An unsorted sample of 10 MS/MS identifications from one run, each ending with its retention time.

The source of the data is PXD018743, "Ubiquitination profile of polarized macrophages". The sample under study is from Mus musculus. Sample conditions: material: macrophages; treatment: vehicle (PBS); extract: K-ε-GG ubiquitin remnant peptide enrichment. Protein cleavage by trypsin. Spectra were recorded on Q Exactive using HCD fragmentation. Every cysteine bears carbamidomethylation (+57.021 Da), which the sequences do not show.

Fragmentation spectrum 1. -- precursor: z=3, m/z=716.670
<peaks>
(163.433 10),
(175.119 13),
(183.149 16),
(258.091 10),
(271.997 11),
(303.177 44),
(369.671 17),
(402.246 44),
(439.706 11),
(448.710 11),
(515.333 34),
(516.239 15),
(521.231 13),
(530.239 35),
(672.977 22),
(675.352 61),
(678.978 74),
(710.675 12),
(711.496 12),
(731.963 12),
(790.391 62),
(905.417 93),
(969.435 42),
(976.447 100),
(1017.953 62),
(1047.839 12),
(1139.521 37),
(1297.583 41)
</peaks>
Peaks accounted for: y1+ (175.119); a2+ (183.149); internal PC (258.091); y2+ (303.177); y3+ (402.246); y4+ (515.333); y5+ (675.352); y16+++ (678.978); p-H2O+++ (710.675); y6+ (790.391); y7+ (905.417); y15++ (969.435); y8+ (976.447); y16++ (1017.953); y9+ (1139.521); y11+ (1297.583)
Best candidate: LPCTHK(gg)GTYADDCLVQR (0.99)
Elution time: 36.6 minutes

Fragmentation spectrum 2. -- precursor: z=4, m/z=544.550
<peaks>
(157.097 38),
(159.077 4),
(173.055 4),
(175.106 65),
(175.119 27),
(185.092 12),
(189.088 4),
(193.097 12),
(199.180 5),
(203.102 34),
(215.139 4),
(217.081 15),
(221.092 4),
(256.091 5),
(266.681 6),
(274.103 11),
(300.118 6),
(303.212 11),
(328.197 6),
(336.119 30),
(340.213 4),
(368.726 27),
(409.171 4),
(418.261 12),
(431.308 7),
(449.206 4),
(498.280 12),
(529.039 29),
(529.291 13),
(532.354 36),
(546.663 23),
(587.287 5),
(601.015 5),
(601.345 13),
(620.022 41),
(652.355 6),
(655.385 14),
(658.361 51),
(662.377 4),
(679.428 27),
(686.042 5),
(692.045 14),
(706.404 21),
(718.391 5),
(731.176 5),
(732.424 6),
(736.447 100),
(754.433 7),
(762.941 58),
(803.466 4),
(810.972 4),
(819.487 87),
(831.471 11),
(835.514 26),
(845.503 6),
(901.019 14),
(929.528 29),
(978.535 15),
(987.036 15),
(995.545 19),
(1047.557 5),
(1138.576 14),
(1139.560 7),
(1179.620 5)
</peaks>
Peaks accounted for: internal VG (157.097); internal DG (173.055); a2+ (175.106); y1+ (175.119); b2-H2O+ (185.092); internal TD-CO (189.088); internal GY-CO (193.097); b2+ (203.102); internal TD (217.081); internal GY (221.092); internal TDG-H2O (256.091); y4++ (266.681); internal TDG (274.103); b3-H2O+ (300.118); y2+ (303.212); internal DGY (336.119); y5++ (340.213); y6++ (368.726); y7++ (418.261); y3+ (431.308); internal DGYL (449.206); y8++ (498.280); y4+ (532.354); y13+++ (546.663); y14+++ (601.015); y15+++ (620.022); y16+++ (658.361); y5+ (679.428); y17+++ (692.045); y11++ (706.404); y6+ (736.447); y12-NH3++ (754.433); y12++ (762.941); y13-NH3++ (810.972); y13++ (819.487); y7+ (835.514); y14++ (901.019); y15++ (929.528); y16++ (987.036); y8+ (995.545)
Best candidate: TTDGYLLRLFCVGFTKKR (0.99)
Elution time: 71.8 minutes

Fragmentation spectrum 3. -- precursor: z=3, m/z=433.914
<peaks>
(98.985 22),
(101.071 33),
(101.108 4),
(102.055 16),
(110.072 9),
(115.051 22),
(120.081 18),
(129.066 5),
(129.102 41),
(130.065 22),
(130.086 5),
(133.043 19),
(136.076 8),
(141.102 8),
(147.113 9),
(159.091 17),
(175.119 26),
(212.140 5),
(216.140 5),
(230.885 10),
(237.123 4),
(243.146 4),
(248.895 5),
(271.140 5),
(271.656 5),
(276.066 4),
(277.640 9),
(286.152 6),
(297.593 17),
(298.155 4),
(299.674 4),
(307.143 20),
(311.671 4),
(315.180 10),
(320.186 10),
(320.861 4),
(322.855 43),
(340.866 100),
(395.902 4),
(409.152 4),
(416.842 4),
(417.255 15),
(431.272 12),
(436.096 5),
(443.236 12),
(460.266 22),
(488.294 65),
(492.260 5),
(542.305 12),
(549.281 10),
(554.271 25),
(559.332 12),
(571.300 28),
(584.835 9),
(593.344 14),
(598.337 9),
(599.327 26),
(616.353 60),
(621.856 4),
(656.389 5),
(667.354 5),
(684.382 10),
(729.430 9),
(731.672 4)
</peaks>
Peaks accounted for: immonium Q (101.071); a1+ (101.108); immonium W (159.091); y1+ (175.119); b4-NH3++ (277.640); b4++ (286.152); b2-NH3+ (298.155); b2+ (315.180); y2+ (417.255); b3+ (443.236); y3+ (488.294); b4-NH3+ (554.271); b4+ (571.300); y4-H2O+ (598.337); y4-NH3+ (599.327); y4+ (616.353); a5+ (656.389); b5-NH3+ (667.354); b5+ (684.382); y5+ (729.430)
Best candidate: KWQQLQAK(gg)R (0.99)
Elution time: 26.2 minutes

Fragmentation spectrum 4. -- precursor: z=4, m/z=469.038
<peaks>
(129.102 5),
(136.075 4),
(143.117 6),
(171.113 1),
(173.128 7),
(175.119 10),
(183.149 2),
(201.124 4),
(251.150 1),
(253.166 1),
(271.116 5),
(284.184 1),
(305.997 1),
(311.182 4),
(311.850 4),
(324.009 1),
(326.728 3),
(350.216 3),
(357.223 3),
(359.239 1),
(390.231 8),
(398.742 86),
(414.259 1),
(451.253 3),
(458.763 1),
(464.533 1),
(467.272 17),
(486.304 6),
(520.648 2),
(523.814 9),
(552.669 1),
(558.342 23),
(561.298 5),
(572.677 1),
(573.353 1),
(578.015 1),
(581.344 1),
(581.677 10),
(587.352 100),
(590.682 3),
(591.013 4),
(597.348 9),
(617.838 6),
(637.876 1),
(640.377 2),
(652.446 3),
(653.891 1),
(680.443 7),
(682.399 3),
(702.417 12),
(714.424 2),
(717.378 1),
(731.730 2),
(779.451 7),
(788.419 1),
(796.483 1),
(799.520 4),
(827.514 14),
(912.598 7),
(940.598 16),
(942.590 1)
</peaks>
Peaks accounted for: a2+ (173.128); y1+ (175.119); b2+ (201.124); internal LH (251.150); b5++ (284.184); internal PGR (311.182); y8+++ (311.850); y6++ (350.216); internal SLR (357.223); y7-NH3++ (390.231); y7++ (398.742); b7++ (414.259); y8-NH3++ (458.763); p-H2O++++ (464.533); y8++ (467.272); y4+ (486.304); y13+++ (520.648); y9++ (523.814); y14+++ (558.342); y15+++ (587.352); y10++ (597.348); a6+ (652.446); y11++ (653.891); b6+ (680.443); y6-NH3+ (682.399); y12++ (702.417); y7-NH3+ (779.451); y7+ (796.483); a7+ (799.520); b7+ (827.514); a8+ (912.598); b8+ (940.598)
Best candidate: LSLRPIFLHPGRPLTR (0.99)
Elution time: 55.6 minutes

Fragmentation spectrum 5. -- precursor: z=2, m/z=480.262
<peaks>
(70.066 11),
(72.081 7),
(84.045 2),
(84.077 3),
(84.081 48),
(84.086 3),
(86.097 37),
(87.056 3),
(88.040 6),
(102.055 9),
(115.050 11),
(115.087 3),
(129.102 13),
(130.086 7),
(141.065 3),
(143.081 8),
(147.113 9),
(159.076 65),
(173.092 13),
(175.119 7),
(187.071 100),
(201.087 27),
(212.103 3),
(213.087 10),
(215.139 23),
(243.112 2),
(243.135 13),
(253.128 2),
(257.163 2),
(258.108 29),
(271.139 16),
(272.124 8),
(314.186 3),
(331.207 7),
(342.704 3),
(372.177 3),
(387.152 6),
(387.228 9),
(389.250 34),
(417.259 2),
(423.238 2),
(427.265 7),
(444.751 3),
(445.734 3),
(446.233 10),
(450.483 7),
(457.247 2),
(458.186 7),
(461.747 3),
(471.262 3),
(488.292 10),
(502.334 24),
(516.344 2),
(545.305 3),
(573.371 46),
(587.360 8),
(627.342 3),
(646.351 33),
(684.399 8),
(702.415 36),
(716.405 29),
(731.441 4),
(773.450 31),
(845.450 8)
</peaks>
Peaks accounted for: immonium E-H2O (84.045); immonium K-NH3 (84.081); immonium L/I (86.097); a1+ (88.040); immonium E (102.055); internal AA-CO (115.087); y1-H2O+ (129.102); y1-NH3+ (130.086); internal AA (143.081); y1+ (147.113); a2+ (159.076); internal AE-CO (173.092); b2+ (187.071); internal AE (201.087); b3+ (258.108); internal AAE (272.124); y5-H2O++ (342.704); b4+ (387.152); y6++ (387.228); y2+ (389.250); internal AIK(gg) (427.265); b5+ (458.186); y3+ (502.334); y4+ (573.371); y5-H2O+ (684.399); y5+ (702.415); y6+ (773.450)
Best candidate: DAAEAIK(gg)K (0.99)
Elution time: 20.3 minutes

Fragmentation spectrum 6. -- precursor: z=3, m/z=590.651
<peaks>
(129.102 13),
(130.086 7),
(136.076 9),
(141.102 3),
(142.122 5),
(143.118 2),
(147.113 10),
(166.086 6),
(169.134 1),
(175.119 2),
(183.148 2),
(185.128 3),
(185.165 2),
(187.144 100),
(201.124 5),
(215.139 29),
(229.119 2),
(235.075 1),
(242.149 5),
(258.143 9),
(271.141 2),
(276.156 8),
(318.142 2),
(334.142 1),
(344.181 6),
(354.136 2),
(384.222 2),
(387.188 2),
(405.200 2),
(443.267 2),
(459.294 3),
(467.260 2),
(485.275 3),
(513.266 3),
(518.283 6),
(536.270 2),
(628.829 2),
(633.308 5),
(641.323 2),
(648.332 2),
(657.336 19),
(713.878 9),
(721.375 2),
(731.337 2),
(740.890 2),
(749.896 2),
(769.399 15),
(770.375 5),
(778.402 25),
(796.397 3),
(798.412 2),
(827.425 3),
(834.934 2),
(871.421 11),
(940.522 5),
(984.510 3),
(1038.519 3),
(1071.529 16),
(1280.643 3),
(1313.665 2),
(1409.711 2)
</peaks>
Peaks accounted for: y1-H2O+ (129.102); y1-NH3+ (130.086); y1+ (147.113); a2+ (187.144); internal SI (201.124); b2+ (215.139); internal DI (229.119); y2-H2O+ (258.143); y2+ (276.156); b3+ (344.181); y3-H2O+ (387.188); y3+ (405.200); internal EIK(gg)-H2O (467.260); internal EIK(gg) (485.275); y4+ (518.283); y9++ (536.270); y5+ (633.308); y10-H2O++ (648.332); y10++ (657.336); y11++ (713.878); b6-NH3+ (769.399); y6+ (770.375); y12++ (778.402); y13++ (834.934); y7+ (871.421); y8+ (984.510); y9+ (1071.529); y10+ (1313.665); y11-NH3+ (1409.711)
Best candidate: TIEIK(gg)SITHDIEEK (0.90)
Elution time: 51.5 minutes

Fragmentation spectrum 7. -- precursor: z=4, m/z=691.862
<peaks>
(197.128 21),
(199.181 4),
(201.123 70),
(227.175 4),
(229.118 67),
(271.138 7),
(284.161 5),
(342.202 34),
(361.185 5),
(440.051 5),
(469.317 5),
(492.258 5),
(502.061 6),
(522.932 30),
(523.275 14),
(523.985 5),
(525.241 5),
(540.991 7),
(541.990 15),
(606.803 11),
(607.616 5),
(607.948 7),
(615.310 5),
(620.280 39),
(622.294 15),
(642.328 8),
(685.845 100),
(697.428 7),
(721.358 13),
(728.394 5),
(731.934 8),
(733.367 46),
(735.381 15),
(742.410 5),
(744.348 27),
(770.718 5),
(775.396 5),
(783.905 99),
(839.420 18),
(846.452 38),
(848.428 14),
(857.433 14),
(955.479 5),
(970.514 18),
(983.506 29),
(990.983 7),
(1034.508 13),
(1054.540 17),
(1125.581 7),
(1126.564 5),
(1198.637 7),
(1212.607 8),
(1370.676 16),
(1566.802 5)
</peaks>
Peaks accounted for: internal PV (197.128); internal LL-CO (199.181); a2+ (201.123); internal LL (227.175); b2+ (229.118); internal PVS (284.161); b3+ (342.202); y8++ (492.258); y15+++ (522.932); y11++ (606.803); y5+ (620.280); y12++ (642.328); y13++ (685.845); b5+ (697.428); y6+ (733.367); y14++ (735.381); y21+++ (770.718); y15-NH3++ (775.396); y15++ (783.905); y16-H2O++ (839.420); y7+ (846.452); y16++ (848.428); y18++ (955.479); b8+ (970.514); y8+ (983.506); y19++ (990.983); y20++ (1034.508); y9+ (1054.540); y10+ (1125.581); b10+ (1198.637); y11+ (1212.607); y13+ (1370.676); y15+ (1566.802)
Best candidate: DLLLK(gg)SADVEPVSASAAHILGEVCR (0.99)
Elution time: 74.0 minutes

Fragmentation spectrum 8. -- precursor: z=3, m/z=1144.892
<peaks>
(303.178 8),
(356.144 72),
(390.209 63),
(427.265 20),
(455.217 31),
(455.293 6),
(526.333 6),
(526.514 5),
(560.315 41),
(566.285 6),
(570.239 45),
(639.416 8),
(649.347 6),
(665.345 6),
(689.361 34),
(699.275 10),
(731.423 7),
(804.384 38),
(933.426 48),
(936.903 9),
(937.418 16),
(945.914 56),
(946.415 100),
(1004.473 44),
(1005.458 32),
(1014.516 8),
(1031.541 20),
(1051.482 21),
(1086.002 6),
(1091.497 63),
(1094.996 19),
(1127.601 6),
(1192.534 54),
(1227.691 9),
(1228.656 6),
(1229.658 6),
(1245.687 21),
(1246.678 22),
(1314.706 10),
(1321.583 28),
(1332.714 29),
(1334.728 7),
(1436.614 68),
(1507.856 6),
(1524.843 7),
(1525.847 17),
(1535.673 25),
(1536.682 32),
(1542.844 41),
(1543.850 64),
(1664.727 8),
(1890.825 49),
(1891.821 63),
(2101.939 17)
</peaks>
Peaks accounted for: y2+ (303.178); internal PEE (356.144); y3+ (390.209); b3+ (427.265); internal PEEV (455.217); b4+ (526.333); y5+ (560.315); internal PLPEE (566.285); internal PEEVD (570.239); b5+ (639.416); y6+ (689.361); y7+ (804.384); y8+ (933.426); y17-H2O++ (936.903); y17++ (945.914); y17++ isotope (946.415); y9+ (1004.473); b8-NH3+ (1014.516); b8+ (1031.541); y10+ (1091.497); b9-NH3+ (1127.601); y11+ (1192.534); b10-NH3+ (1228.656); b10-NH3+ isotope (1229.658); b10+ (1245.687); b11-H2O+ (1314.706); y12+ (1321.583); b11+ (1332.714); y13+ (1436.614); b13-H2O+ (1524.843); y14+ (1535.673); y14+ isotope (1536.682); b13+ (1542.844); b13+ isotope (1543.850); y15+ (1664.727); y17+ (1890.825); y17+ isotope (1891.821)
Best candidate: ALK(gg)VLDNYLTSPLPEEVDETSAEDEGISQR (0.99)
Elution time: 71.3 minutes

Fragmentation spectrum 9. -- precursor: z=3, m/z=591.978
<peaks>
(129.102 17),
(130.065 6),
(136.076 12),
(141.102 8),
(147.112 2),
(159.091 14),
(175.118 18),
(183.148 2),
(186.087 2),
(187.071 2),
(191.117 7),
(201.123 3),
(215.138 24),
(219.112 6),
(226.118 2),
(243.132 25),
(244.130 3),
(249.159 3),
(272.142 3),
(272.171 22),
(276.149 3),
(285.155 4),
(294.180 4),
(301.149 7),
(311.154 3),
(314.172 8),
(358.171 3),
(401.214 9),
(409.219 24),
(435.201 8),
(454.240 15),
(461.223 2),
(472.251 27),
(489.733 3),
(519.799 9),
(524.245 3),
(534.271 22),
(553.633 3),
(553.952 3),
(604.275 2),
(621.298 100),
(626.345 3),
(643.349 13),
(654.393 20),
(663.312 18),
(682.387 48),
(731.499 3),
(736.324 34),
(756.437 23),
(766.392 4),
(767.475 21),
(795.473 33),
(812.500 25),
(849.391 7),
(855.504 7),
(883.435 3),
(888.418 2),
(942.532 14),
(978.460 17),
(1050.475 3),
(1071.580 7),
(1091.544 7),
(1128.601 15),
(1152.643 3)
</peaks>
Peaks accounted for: y1+ (175.118); a2+ (215.138); b2+ (243.132); y2+ (272.171); b3+ (314.172); y3+ (401.214); y4+ (643.349); y5+ (756.437); y13++ (766.392); y6+ (855.504); y7+ (942.532); y8+ (1071.580); y9+ (1128.601)
Best candidate: LEAFGQGESVLK(gg)EPR (0.99)
Elution time: 50.3 minutes

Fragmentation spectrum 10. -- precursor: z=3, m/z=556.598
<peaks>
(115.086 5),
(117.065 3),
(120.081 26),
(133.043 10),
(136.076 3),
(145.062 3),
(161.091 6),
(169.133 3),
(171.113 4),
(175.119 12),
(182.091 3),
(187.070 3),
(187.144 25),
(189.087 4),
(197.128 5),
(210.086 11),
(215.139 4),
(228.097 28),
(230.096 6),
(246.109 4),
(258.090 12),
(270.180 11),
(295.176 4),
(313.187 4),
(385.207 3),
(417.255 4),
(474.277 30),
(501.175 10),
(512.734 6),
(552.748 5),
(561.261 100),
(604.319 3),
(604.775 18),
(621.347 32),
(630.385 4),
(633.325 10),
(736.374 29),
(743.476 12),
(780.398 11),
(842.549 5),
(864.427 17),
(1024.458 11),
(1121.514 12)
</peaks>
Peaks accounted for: a2+ (117.065); immonium F (120.081); immonium C(cam) (133.043); b2+ (145.062); internal ST-CO (161.091); y1+ (175.119); internal TL-CO (187.144); internal ST (189.087); internal TL-H2O (197.128); internal TL (215.139); b3-H2O+ (228.097); internal PC-CO (230.096); b3+ (246.109); internal PC (258.090); y2+ (417.255); y3+ (474.277); internal PCQD (501.175); y7++ (512.734); y8-NH3++ (552.748); y8++ (561.261); y4-NH3+ (604.319); y9++ (604.775); y4+ (621.347); y5+ (736.374); y6+ (864.427); y7+ (1024.458); y8+ (1121.514)
Best candidate: GSTLTSPCQDFGK(gg)R (0.99)
Elution time: 38.6 minutes